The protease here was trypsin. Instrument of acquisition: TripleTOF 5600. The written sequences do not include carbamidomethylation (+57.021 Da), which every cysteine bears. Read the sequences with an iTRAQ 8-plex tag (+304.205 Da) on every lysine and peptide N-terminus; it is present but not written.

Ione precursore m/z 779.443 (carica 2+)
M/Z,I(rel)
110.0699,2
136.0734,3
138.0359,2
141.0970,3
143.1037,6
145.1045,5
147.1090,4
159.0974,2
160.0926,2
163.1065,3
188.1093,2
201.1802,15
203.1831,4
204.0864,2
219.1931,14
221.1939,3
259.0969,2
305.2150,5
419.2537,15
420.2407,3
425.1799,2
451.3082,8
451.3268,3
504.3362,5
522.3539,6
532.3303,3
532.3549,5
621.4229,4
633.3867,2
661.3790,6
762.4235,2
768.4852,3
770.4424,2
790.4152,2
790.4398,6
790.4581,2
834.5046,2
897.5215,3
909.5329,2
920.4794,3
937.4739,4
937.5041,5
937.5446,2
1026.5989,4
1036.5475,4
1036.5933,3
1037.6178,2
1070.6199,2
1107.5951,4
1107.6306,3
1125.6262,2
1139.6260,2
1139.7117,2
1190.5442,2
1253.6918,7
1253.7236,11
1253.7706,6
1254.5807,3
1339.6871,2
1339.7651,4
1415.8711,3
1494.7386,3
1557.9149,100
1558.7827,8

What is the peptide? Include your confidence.
#1 NIEEFVAK	very high, 99%

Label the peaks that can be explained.
451.3268 = y1, 522.3539 = y2, 621.4229 = y3, 768.4852 = y4, 897.5215 = y5, 419.2537 = b1, 532.3303 = b2, 661.3790 = b3, 790.4152 = b4, 937.5041 = b5, 1036.5475 = b6, 1107.5951 = b7, 920.4794 = b5-NH3, 504.3362 = a2, 633.3867 = a3, 762.4235 = a4, 770.4424 = precursor-H2O++

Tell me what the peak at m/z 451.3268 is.
The annotation at m/z 451.3268 is y1, which stands for the last residue (K), charge 1+.

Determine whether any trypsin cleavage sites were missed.
None.